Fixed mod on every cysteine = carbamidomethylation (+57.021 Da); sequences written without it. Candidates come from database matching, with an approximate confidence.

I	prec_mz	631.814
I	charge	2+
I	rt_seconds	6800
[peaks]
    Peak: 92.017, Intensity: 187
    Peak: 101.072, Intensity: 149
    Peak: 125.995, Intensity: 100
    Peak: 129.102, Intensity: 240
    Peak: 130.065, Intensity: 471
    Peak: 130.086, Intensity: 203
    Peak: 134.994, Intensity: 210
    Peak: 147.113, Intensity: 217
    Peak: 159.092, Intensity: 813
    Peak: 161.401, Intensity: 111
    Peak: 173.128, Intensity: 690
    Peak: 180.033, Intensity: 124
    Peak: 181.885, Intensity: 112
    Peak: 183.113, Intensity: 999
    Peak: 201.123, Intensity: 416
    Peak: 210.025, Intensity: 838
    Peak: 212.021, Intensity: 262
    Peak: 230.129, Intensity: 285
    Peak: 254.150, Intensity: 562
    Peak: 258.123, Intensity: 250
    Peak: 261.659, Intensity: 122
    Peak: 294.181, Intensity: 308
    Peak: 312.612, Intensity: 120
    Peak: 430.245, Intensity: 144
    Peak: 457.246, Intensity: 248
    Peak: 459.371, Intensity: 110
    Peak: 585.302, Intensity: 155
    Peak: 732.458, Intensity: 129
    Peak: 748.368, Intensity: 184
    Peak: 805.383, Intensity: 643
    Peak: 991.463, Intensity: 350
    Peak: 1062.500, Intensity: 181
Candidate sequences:
1. LSAWGYQYFK 99%
Formula: C63H83N13O15 | Theoretical neutral mass: 1261.6132 Da | Intensity explained: 69% | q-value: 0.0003 | Source protein: Uncharacterized protein (CHLRE_06g283350v5, A0A2K3DPT3) | Location: 58-67 | Order not shown by the fragments: L1-S2
Peak identities: 101.07 imm Q; 129.10 y1-H2O; 130.09 y1-NH3; 147.11 y1; 159.09 imm W; 173.13 a2; 183.11 b2-H2O; 201.12 b2; 230.13 internal AW-CO; 254.15 b3-H2O; 258.12 internal AW; 294.18 y2; 457.25 y3; 585.30 y4; 748.37 y5; 805.38 y6; 991.46 y7; 1062.50 y8

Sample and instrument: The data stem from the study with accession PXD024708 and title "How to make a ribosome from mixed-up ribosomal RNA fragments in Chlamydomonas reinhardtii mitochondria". Taxonomy: Chlamydomonas reinhardtii. The protease here was trypsin. Spectra were acquired on Q Exactive.